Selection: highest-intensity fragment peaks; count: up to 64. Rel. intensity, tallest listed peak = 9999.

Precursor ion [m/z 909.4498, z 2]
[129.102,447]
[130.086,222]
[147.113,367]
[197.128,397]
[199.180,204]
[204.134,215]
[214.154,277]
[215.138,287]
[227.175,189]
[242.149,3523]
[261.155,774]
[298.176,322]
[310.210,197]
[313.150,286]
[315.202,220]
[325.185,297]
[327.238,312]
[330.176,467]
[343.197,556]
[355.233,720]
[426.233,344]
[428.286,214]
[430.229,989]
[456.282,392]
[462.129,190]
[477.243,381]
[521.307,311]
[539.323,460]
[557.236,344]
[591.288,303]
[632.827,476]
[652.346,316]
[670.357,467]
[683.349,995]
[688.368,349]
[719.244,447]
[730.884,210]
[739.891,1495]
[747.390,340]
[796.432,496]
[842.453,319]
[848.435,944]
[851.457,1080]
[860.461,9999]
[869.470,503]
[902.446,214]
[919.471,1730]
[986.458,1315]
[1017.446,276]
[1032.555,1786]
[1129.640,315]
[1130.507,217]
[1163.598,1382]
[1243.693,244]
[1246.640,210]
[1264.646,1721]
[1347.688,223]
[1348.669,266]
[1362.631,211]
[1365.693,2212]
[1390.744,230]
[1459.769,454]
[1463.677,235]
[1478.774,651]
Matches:
  GAILTTMLATRNFS[Phospho]GGK, near certain, 99%
Chemical formula: C75H129N22O26PS | Calculated monoisotopic mass: 1816.8907 Da | Share of listed intensity explained: 79% | Bond coverage: 10 of 16 | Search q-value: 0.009 | Precursor neutral mass: 1816.885 Da | Order taken from the database: G1-I3, T6-M7, A9-R11, N12-F13
Fragment assignments: {"p-H3PO4 2+": 860.461, "b3": 242.149, "y13-H3PO4": 1365.693, "y10-H3PO4": 1032.555, "y9-H3PO4": 919.471, "y12-H3PO4": 1264.646, "y14-H3PO4 2+": 739.891, "y11-H3PO4": 1163.598, "y13-H3PO4 2+": 683.349, "y8-H3PO4": 848.435, "y3": 261.155, "b4": 355.233, "y14-H3PO4": 1478.774, "y15-H3PO4 2+": 796.432, "y12-H3PO4 2+": 632.827, "y4-H3PO4": 330.176, "b7-H2O": 670.357, "b6-H2O": 539.323, "b14-H3PO4": 1459.769, "y1-H2O": 129.102, "internal-LT-H2O": 197.128, "b5": 456.282, "y5-H3PO4": 477.243, "y1": 147.113, "b7": 688.368, "y7-H3PO4": 747.390, "b11": 1129.640, "a4": 327.238, "y6-H3PO4": 591.288, "internal-LT": 215.138, "a3": 214.154, "y9": 1017.446, "y13": 1463.677, "b13": 1390.744, "y1-NH3": 130.086, "y2": 204.134, "a5": 428.286, "y12": 1362.631, "internal-IL-CO": 199.180, "internal-IL": 227.175}

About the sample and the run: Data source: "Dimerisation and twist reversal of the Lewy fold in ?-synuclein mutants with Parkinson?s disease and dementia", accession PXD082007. Sample organism: Homo sapiens. Sample details: material: brain; extract: sarkosyl-insoluble fraction; method: label-free LC-MS/MS, Q Exactive Plus. Proteolysis: trypsin. Fragmentation method: HCD.